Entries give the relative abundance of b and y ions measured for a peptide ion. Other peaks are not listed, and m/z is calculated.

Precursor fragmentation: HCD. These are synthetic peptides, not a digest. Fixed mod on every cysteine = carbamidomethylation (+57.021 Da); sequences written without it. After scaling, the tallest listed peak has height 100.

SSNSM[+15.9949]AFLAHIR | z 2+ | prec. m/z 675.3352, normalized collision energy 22
588.303 = 100 y10++, 496.299 = 97 y4+, 827.489 = 80 y7+, 756.452 = 75 y6+, 609.383 = 69 y5+, 425.262 = 56 y3+
1175.551 = 37 b11+, 175.119 = 36 y1+, 531.282 = 35 y9++, 1061.556 = 33 y9+, 974.524 = 31 y8+, 1062.467 = 26 b10+
288.203 = 25 y2+, 854.371 = 25 b8+, 925.408 = 23 b9+, 594.219 = 22 b6+, 631.819 = 20 y11++, 741.287 = 18 b7+
523.182 = 16 b5+, 376.146 = 8 b4+, 487.766 = 6 y8++

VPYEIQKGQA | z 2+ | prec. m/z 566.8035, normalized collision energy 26
517.269 = 100 y9++, 936.479 = 19 y8+, 773.415 = 13 y7+, 644.373 = 12 y6+, 531.289 = 11 y5+, 197.128 = 10 b2+
522.280 = 7 b9++, 403.230 = 6 y4+, 489.234 = 6 b4+, 1033.531 = 5 y9+, 468.743 = 4 y8++, 730.377 = 4 b6+
360.192 = 3 b3+, 602.318 = 3 b5+, 275.135 = 2 y3+, 858.472 = 2 b7+, 915.493 = 2 b8+, 218.114 = 1 y2+

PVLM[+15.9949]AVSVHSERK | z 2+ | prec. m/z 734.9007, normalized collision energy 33
842.448 = 100 y7+, 197.128 = 85 b2+, 636.840 = 82 y11++, 1012.553 = 60 y9+, 941.516 = 53 y8+, 656.347 = 48 y5+
310.213 = 38 b3+, 1159.589 = 31 y10+, 457.248 = 30 b4+, 528.285 = 29 b5+, 627.353 = 29 b6+, 519.289 = 26 y4+
1272.673 = 23 y11+, 755.416 = 21 y6+, 580.298 = 19 y10++, 147.113 = 17 y1+, 686.374 = 14 y12++, 506.780 = 13 y9++
303.214 = 12 y2+, 661.848 = 10 b12++

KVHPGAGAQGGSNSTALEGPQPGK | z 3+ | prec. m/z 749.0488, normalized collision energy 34
301.187 = 100 y3+, 583.320 = 46 y6+, 712.362 = 33 y7+, 825.446 = 31 y8+, 365.230 = 28 b3+, 896.484 = 28 y9+
997.531 = 15 y10+, 846.458 = 13 b9+, 204.134 = 12 y2+, 710.850 = 12 b16++, 1084.563 = 12 y11+, 526.298 = 11 y5+
718.399 = 11 b8+, 147.113 = 8 y1+, 581.292 = 8 b13++, 767.392 = 7 b17++, 960.501 = 7 b11+, 624.808 = 6 b14++
1161.576 = 6 b13+, 480.754 = 5 b11++, 524.270 = 5 b12++, 675.331 = 5 b15++, 903.480 = 5 b10+, 940.958 = 5 y21++
1047.533 = 5 b12+, 647.362 = 4 b7+, 1198.606 = 4 y12+, 228.171 = 3 b2+, 359.703 = 3 b8++, 452.243 = 3 b10++
590.341 = 3 b6+, 831.913 = 3 b18++, 1399.681 = 3 y15+, 423.733 = 2 b9++, 519.304 = 2 b5+, 860.424 = 2 b19++
972.980 = 2 b21++, 1248.608 = 2 b14+, 1342.660 = 1 y14+, 1420.693 = 1 b16+

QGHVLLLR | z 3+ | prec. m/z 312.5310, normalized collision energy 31
288.203 = 100 y2+, 175.119 = 87 y1+, 401.287 = 74 y3+, 514.371 = 51 y4+, 613.440 = 31 y5+, 323.146 = 13 b3+
422.215 = 3 b4+, 375.753 = 2 y6++

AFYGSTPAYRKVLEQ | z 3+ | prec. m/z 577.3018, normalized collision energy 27
756.396 = 100 y13++, 674.865 = 64 y12++, 219.113 = 18 b2+, 552.314 = 12 y9++, 646.354 = 11 y11++, 1103.621 = 8 y9+
602.838 = 5 y10++, 147.076 = 3 y1+, 829.930 = 3 y14++, 276.119 = 1 y2+, 382.176 = 1 b3+, 389.203 = 1 y3+